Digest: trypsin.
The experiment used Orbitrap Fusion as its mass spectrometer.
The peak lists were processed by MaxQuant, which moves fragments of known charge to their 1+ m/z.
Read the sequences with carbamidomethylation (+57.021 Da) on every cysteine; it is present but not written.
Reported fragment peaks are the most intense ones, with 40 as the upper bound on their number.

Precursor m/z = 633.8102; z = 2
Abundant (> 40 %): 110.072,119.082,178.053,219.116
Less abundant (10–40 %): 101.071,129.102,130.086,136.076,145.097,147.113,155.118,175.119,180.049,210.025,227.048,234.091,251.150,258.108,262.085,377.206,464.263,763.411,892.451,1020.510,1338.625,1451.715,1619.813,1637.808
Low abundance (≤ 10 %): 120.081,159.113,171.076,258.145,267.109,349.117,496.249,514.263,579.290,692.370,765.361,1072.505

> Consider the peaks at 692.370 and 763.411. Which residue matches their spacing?
The residue mass of alanine (A) is 71.037, which matches the gap of 71.041.

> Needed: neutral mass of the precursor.
Using (m/z − 1.00728) × 2, the mass is 1265.606 Da.

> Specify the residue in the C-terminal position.
It is arginine (R).

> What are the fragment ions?
175.119: y1 | 464.263: y4 | 579.290: y5 | 692.370: y6 | 763.411: y7 | 892.451: y8 | 1020.510: y9 | 219.116: a2 | 101.071: imm(Q) | 120.081: imm(F)

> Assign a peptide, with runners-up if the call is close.
  M[Oxidation]VQEALDAFAR | 99%

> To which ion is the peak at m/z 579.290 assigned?
Ion: y5. m/z: 579.290. Corresponds to the last 5 residues (DAFAR), charge 1+.